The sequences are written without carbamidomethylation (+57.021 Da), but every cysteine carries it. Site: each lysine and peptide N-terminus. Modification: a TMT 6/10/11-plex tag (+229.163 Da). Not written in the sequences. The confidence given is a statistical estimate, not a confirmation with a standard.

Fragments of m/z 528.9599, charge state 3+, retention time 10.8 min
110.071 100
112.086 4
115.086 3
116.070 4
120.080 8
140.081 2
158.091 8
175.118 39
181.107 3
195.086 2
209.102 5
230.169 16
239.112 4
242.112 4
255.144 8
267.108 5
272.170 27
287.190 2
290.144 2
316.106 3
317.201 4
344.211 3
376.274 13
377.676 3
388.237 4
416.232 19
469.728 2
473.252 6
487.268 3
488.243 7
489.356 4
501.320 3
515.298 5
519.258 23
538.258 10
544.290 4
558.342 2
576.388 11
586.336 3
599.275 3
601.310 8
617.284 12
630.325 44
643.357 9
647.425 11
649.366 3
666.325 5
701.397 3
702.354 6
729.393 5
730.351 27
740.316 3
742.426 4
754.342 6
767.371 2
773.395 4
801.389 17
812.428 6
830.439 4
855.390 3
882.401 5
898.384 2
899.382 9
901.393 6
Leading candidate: NEAGEAHASIK 99%
Share of listed intensity explained: 40%; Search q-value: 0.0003; Precursor neutral mass: 1583.858 Da
Assigned peaks: [(376.274, "y1"), (489.356, "y2"), (576.388, "y3"), (647.425, "y4"), (344.211, "b1"), (473.252, "b2"), (544.290, "b3"), (601.310, "b4"), (730.351, "b5"), (801.389, "b6"), (469.728, "b7^2"), (702.354, "a5"), (773.395, "a6"), (110.071, "imm(H)"), (230.169, "cleaved tag")]

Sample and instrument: Proteolysis: trypsin. Ions fragmented via HCD.